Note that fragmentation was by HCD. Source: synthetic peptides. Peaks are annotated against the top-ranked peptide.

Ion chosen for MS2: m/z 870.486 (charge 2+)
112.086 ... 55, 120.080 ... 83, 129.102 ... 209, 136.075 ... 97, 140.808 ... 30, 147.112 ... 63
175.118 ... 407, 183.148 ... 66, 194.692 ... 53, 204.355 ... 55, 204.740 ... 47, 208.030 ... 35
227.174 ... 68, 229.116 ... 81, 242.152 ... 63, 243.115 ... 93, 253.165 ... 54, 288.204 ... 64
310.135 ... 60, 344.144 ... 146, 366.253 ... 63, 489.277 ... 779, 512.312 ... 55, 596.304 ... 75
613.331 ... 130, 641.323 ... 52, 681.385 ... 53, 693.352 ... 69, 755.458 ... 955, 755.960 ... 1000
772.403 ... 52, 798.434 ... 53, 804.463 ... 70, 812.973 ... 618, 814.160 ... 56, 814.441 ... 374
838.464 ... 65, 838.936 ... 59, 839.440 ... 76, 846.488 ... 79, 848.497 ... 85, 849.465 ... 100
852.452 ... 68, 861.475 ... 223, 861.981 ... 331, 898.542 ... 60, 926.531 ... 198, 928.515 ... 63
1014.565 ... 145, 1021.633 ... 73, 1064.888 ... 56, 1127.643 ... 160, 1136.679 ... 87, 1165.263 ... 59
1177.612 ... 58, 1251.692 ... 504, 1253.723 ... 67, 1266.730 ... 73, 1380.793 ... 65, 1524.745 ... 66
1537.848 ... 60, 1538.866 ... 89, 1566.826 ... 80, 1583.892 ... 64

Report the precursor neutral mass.
The value is 1738.957 Da, the product of (m/z − 1.00728) and 2.

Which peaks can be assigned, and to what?
175.118 y1 +R | 288.204 y2 +L | 489.277 y4 +SN | 814.441 y7 +PLD | 1014.565 y9 +SI | 1127.643 y10 +I | 755.458 y13++ +LLR | 812.973 y14++ +D | 344.144 b3 +DDL | 613.331 b5 +LR | 926.531 b8 +ISI | 1136.679 b10 +PL | 1251.692 b11 +D | 1266.730 y11-NH3 | 804.463 y14-NH3++ | 596.304 b5-NH3 | 898.542 a8 | 861.475 precursor-H2O++ | 861.981 precursor-NH3++ | 227.174 internal-LL | 229.116 internal-DL | 112.086 R-NH3 immonium | 755.960 y13++ isotope

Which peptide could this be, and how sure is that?
DDLLRISIPLDSNLR
Match probability: 99%

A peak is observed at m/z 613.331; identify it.
The peak at m/z 613.331 is b5: the first 5 residues (DDLLR), charge 1+.